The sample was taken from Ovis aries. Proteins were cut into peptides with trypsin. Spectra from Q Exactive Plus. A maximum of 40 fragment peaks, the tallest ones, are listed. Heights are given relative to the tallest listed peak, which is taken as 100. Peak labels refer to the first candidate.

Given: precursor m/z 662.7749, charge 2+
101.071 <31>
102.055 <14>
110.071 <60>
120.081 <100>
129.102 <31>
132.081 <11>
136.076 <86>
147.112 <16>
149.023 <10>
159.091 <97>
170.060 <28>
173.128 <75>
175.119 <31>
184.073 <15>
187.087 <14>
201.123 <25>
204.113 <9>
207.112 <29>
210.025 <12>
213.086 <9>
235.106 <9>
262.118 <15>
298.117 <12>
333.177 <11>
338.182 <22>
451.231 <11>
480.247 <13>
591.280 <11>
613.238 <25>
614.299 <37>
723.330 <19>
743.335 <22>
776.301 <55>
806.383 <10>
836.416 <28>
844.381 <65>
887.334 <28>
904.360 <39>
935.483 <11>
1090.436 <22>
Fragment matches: Imm-W = 159.09 | Imm-Y = 136.08 | y5 = 776.30 | y6 = 904.36 | Imm-Q = 101.07 | a2 = 207.11 | y6-NH3 = 887.33 | y4 = 613.24 | y2 = 338.18 | y7 = 1090.44 | y4-H2O^2 = 298.12 | b2 = 235.11
Assignment: YAWQYC(cam)DRY 99%
PTMs: carbamidomethylation on C6; Formula: C61H77N15O17S; Calculated mass: 1323.5343 Da; Mass error: +0.7 ppm; Matched intensity: 39%; Bonds covered: 5 of 8; Precursor neutral mass: 1323.535 Da; Order not fixed by the main ion series: Y1-A2, C6-D7, R8-Y9